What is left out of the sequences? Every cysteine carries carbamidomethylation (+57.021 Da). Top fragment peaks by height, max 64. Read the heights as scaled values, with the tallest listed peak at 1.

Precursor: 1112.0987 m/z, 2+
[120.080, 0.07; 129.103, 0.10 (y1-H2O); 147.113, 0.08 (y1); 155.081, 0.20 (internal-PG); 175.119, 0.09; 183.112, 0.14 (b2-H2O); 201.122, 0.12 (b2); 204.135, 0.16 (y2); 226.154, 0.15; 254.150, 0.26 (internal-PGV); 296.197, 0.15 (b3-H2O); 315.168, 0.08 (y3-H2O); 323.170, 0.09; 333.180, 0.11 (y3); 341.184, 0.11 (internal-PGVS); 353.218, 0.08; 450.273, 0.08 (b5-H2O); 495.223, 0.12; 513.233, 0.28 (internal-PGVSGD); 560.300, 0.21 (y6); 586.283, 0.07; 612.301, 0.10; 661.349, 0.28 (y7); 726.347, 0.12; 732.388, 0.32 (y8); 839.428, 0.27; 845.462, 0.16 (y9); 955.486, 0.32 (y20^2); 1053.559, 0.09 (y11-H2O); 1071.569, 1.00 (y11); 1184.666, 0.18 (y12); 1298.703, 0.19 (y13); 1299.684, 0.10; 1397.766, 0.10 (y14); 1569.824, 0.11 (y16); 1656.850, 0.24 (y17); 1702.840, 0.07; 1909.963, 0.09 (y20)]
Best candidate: VTLPGVSGDVNLPEIATGGLEGK
Probability: 0.99
Formula: C97H163N25O34 | Error: +1.5 ppm | Explained intensity: 80% | Bond coverage: 15 of 22 | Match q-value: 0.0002 | Residues whose order the peaks leave open: V1-T2, P4-V6, G8-D9, P13-E14, G18-L20

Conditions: The specimen is from Rattus norvegicus. Conditions of this sample: material: neonatal cardiomyocyte and sympathetic neuron co-culture cells; treatment: co-culture with sympathetic stellate neurons. Protease: trypsin. Measured on Q Exactive.